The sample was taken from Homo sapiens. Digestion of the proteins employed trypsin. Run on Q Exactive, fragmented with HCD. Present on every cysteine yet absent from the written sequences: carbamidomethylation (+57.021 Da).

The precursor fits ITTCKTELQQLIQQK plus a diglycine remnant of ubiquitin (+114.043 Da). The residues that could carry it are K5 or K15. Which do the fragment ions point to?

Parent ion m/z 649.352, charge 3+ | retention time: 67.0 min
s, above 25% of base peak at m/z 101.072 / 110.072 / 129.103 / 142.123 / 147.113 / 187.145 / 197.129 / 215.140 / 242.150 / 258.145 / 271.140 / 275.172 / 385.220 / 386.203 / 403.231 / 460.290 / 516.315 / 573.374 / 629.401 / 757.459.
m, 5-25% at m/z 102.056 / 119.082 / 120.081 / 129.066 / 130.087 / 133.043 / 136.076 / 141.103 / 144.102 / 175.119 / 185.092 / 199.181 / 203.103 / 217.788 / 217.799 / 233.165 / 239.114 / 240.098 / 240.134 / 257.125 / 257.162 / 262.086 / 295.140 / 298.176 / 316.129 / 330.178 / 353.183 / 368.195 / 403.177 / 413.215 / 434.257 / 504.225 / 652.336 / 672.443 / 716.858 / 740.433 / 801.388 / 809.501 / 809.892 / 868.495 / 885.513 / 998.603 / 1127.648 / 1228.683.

With the modification on K5 there is a fit to y2 at 275.172, y4 at 516.315 and y5 at 629.401; with it on K15 there is not. ITTCK[GG]TELQQLIQQK, modified at K5.

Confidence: confident
Fragment annotation:
- immonium Q, 101.072
- immonium E, 102.056
- y1-H2O, 129.103
- y1-NH3, 130.087
- immonium C(cam), 133.043
- y1, 147.113
- internal TT-H2O, 185.092
- a2, 187.145
- b2-H2O, 197.129
- internal TT, 203.103
- b2, 215.140
- internal LQ, 242.150
- internal QQ, 257.125
- y2-H2O, 257.162
- y2-NH3, 258.145
- internal TC, 262.086
- y2, 275.172
- b3-H2O, 298.176
- y3-H2O, 385.220
- y3-NH3, 386.203
- internal CK[GG], 403.177
- y3, 403.231
- internal TCK[GG], 504.225
- y4, 516.315
- y5, 629.401
- y6-NH3, 740.433
- y6, 757.459
- b6-H2O, 801.388
- y7-NH3, 868.495
- y7, 885.513
- y8, 998.603
- y9, 1127.648
- y10, 1228.683